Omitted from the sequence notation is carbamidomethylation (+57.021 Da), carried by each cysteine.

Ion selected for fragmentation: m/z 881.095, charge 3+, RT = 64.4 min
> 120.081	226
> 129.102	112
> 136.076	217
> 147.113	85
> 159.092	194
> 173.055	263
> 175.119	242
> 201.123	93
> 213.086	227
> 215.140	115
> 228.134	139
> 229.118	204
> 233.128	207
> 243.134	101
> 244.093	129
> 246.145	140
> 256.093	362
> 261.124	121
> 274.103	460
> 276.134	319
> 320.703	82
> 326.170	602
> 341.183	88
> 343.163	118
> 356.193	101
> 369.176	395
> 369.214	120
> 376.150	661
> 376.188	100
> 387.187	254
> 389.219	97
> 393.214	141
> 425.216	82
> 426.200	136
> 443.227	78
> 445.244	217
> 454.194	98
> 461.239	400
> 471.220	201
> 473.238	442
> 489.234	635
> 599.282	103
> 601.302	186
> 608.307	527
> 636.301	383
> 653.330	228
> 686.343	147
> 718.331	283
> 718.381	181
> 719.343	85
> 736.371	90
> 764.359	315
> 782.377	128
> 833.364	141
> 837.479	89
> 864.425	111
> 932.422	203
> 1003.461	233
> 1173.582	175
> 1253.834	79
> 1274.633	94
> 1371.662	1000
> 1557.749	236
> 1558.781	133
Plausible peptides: {"(carb)-ETLVQDNIQWPTGLAVDYHNER": "firm"}
Mods: carbamylation on the N-terminus | Molecular formula: C115H173N33O39 | Intensity explained: 38% | Backbone bonds with an ion: 12 of 21 | Organism: Homo sapiens | Neutral mass: 2640.263 Da
Fragment matches: 1371.662 [y12], 274.103 [b2], 369.176 [b3-H2O], 256.093 [b2-H2O], 718.331 [y5], 173.055 [b1], 387.187 [b3], 175.119 [y1], 1557.749 [y13], 1003.461 [y8], 136.076 [imm. Y], 932.422 [y7], 471.220 [int QDNI], 159.092 [imm. W], 1173.582 [y10], 686.343 [y12(2+)], 833.364 [y6], 369.214 [int PTGL], 343.163 [int VQD], 356.193 [int NIQ], 1274.633 [y11]

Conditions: This one is from Homo sapiens. The sample: clinical group: histologically normal; time: adult; material: monocytes; extract: basic reversed-phase peptide fractionation; method: basic reversed-phase fractionation, LTQ Orbitrap Elite; fraction: 13. Digestion of the proteins employed trypsin. How were the ions fragmented? By HCD.